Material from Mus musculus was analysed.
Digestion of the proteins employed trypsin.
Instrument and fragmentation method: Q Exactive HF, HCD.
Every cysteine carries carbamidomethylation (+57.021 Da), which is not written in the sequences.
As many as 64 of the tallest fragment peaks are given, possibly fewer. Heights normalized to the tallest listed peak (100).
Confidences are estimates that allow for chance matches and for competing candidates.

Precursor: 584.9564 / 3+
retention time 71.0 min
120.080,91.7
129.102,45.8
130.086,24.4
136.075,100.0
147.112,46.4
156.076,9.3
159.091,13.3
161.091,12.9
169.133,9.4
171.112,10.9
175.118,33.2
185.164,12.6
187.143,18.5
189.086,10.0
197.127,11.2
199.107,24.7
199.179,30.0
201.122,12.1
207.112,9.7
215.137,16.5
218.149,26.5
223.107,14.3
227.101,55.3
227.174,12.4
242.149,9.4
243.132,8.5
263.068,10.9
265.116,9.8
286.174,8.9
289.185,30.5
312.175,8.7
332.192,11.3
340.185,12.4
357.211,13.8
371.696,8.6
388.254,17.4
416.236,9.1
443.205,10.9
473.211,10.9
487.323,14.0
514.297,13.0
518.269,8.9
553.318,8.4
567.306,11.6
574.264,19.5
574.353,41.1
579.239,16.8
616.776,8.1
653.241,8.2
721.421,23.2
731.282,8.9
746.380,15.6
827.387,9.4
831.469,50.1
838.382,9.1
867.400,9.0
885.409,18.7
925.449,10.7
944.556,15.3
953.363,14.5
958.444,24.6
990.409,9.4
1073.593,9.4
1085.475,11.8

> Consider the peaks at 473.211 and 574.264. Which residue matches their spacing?
The gap equals 101.053 and corresponds to threonine (T), which has a residue mass of 101.048.

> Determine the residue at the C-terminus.
The residue is lysine (K).

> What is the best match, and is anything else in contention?
TSFHTPVDM[Oxidation]FSVVAAK
Reliability: 0.99
Lower-ranked matches: n/a

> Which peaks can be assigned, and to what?
120.080: imm. F | 129.102: y1-H2O | 130.086: y1-NH3 | 147.112: y1 | 161.091: a2 | 189.086: b2 | 201.122: y2-NH3 | 218.149: y2 | 242.149: int(VAA) | 286.174: int(SVV) | 289.185: y3 | 357.211: int(SVVA) | 388.254: y4 | 443.205: b8++ | 473.211: b4 | 487.323: y5 | 574.264: b5 | 574.353: y6 | 721.421: y7 | 867.400: b8-H2O | 885.409: b8

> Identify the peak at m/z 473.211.
Identity of m/z 473.211: b4 - the first 4 residues (TSFH), charge 1+.

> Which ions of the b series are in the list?
b2, b4, b5 and b8.